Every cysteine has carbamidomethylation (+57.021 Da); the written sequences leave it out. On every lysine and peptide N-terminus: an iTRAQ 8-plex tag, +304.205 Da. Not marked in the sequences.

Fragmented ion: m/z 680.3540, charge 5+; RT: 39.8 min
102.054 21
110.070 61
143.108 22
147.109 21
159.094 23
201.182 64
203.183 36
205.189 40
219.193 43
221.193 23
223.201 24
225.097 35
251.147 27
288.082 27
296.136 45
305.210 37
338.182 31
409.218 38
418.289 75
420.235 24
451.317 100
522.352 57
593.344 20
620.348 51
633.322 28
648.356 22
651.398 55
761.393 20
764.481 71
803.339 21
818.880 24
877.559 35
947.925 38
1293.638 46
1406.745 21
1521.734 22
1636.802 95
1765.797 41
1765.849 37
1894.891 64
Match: LSDVDRDGMLDDEEFALASHLIEAK (prob. 99%)
Mods: only the fixed ones | Chemical formula: C133[13C]14H237N37[15N]2O50S | Calculated monoisotopic mass: 3396.7333 Da | Share of listed intensity explained: 70% | Cleavages seen: 13 of 24 | Protein's organism: Felis catus | Precursor neutral mass: 3396.734 Da | Residues the ladder does not order: S2-D3, V4-M9, F15-H20
Marked peaks: Imm-E 102.054 | Imm-H 110.070 | internal SH 225.097 | internal HL 251.147 | internal ASH 296.136 | tag ion 305.210 | internal SHL 338.182 | internal LASH 409.218 | b1 418.289 | y1 451.317 | y2 522.352 | b3 620.348 | y3 651.398 | b11²⁺ 761.393 | y4 764.481 | b12²⁺ 818.880 | y5 877.559 | b14²⁺ 947.925 | b9 1293.638 | b10 1406.745 | b11 1521.734 | b12 1636.802 | b13 1765.797 | b14 1894.891

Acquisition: organism=Felis catus. Sample details: time: 7 days post-infection. Proteins were proteolysed with trypsin. Instrument = TripleTOF 5600.